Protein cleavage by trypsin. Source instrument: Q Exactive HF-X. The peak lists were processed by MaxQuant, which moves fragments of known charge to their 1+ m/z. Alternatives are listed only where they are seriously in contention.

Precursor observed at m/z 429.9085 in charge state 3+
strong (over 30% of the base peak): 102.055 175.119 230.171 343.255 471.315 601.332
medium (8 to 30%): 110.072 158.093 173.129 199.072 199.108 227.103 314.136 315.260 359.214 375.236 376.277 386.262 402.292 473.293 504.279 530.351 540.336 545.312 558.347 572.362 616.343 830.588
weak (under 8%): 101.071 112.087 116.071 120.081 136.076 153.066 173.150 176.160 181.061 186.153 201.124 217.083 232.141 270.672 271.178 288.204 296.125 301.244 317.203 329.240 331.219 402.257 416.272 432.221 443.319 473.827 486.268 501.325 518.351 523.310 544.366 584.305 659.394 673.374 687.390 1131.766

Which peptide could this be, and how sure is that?
(+229.16)-LQSEPESIR
ID confidence: confident

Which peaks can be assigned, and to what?
230.17 -> tag ion; 601.33 -> y5; 343.26 -> b1; 471.32 -> b2; 175.12 -> y1; 102.06 -> imm(E); 375.24 -> y3; 504.28 -> y4; 540.34 -> b3-H2O; 558.35 -> b3; 315.26 -> a1; 530.35 -> a3; 199.07 -> int. SE-H2O; 314.14 -> int. SEP; 199.11 -> int. EP-CO; 227.10 -> int. EP; 158.09 -> y1-NH3; 173.13 -> int. SI-CO; 486.27 -> y4-H2O; 443.32 -> a2; 659.39 -> a4; 217.08 -> int. SE; 271.18 -> y2-NH3; 687.39 -> b4; 101.07 -> imm(Q); 288.20 -> y2; 201.12 -> int. SI; 584.31 -> y5-NH3; 296.13 -> int. SEP-H2O; 112.09 -> imm(R-NH3)

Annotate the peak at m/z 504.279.
m/z 504.279: y4, the last 4 residues (ESIR), charge 1+.